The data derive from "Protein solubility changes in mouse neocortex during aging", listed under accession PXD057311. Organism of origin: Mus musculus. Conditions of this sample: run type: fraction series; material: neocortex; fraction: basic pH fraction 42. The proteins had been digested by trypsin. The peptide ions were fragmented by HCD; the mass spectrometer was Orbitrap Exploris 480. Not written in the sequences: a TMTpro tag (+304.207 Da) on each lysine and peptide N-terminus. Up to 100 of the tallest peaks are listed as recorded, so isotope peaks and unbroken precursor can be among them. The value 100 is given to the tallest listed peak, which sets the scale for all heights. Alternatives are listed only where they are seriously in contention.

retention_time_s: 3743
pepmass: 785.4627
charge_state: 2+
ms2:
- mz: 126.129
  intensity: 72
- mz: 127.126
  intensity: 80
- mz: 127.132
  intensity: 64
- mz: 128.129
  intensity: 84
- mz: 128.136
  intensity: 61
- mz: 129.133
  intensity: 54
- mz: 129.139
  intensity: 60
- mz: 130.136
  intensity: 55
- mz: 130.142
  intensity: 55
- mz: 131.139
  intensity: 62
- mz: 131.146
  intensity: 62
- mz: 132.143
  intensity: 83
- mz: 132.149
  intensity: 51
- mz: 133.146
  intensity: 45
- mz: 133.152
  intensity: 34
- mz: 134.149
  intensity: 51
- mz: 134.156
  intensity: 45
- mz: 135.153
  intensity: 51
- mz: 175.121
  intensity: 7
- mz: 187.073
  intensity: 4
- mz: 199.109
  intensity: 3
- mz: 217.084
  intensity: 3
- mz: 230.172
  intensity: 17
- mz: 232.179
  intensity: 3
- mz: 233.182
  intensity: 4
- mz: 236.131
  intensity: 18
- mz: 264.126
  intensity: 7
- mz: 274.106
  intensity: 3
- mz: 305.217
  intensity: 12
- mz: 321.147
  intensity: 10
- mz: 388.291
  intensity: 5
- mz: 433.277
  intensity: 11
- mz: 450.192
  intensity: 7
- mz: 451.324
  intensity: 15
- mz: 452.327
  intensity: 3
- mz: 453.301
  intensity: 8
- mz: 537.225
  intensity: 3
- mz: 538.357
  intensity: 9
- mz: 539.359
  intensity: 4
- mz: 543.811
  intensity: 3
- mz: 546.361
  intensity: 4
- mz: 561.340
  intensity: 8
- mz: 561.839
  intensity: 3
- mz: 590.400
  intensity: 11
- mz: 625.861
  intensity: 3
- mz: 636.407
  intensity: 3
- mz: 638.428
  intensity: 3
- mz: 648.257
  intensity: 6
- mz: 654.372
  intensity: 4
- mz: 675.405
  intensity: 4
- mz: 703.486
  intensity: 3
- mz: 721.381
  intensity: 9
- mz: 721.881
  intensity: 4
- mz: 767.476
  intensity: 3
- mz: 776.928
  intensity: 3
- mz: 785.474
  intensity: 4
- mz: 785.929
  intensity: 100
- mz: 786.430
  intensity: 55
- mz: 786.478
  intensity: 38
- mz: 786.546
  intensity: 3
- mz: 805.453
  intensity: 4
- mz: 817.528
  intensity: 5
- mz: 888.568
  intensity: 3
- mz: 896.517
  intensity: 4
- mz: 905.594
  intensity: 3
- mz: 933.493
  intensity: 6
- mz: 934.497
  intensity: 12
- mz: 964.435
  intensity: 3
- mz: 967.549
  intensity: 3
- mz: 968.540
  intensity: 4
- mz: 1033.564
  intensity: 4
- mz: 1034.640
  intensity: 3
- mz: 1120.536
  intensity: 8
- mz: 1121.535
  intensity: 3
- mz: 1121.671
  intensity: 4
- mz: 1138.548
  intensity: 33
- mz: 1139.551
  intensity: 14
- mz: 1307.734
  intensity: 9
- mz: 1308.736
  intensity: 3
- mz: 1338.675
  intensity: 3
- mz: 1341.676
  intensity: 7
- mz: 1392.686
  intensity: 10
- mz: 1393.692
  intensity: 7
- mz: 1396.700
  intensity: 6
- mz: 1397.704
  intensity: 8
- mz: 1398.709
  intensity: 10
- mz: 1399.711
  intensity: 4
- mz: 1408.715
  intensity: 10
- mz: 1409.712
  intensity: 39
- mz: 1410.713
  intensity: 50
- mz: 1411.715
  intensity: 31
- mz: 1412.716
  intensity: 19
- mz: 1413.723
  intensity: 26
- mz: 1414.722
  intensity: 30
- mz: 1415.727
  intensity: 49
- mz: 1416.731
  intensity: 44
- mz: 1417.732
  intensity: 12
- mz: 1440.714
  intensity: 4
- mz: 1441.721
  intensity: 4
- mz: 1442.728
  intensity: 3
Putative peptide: QLEEEVSK [highly likely, 90%]
Modified residues: only the fixed ones
Theoretical neutral mass: 1568.8907 Da
Precursor error: +12.8 ppm
Intensity explained: 57%
Cleavages seen: 6 of 7
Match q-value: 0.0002
Observed mass: 1568.911 Da
Residues whose order the peaks leave open: none
Interpreted peaks: 126.129 reporter ion | 127.126 reporter ion | 127.132 reporter ion | 128.129 reporter ion | 128.136 reporter ion | 129.133 reporter ion | 129.139 reporter ion | 130.136 reporter ion | 130.142 reporter ion | 131.139 reporter ion | 131.146 reporter ion | 132.143 reporter ion | 132.149 reporter ion | 133.146 reporter ion | 133.152 reporter ion | 134.149 reporter ion | 134.156 reporter ion | 135.153 reporter ion | 305.217 whole tag | 433.277 b1 | 451.324 y1 | 452.327 y1 13C | 538.357 y2 | 539.359 y2 13C | 546.361 b2 | 675.405 b3 | 933.493 b5